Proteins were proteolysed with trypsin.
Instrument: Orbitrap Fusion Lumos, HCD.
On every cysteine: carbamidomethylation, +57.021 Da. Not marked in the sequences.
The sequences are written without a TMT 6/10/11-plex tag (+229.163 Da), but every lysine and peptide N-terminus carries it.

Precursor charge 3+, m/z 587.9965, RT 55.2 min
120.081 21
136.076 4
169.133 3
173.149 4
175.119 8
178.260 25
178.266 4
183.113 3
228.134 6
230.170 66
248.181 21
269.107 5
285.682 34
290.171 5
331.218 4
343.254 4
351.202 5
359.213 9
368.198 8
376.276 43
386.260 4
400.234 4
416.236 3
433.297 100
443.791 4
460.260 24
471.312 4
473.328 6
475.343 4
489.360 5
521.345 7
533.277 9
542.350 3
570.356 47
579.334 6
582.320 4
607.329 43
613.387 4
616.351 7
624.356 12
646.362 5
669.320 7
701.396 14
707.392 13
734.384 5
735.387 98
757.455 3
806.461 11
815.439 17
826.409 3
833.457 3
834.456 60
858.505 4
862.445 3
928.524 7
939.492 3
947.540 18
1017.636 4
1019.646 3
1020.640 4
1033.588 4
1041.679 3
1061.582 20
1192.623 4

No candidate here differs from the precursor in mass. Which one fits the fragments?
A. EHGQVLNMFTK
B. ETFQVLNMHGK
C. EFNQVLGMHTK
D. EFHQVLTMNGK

The answer is B. Number of matched b and y ions: 2 for A, 16 for B, 2 for C and 3 for D.

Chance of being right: 0.99
Fragment matches:
376.276  y1+
433.297  y2+
570.356  y3+
285.682  y3++
701.396  y4+
351.202  y4++
815.439  y5+
928.524  y6+
359.213  b1+
460.260  b2+
607.329  b3+
735.387  b4+
834.456  b5+
947.540  b6+
1061.582  b7+
1192.623  b8+
331.218  a1+
579.334  a3+
707.392  a4+
806.461  a5+
1033.588  a7+
582.320  p-NH3+++
228.134  internal QV
269.107  internal MH
120.081  Imm-F
230.170  intact tag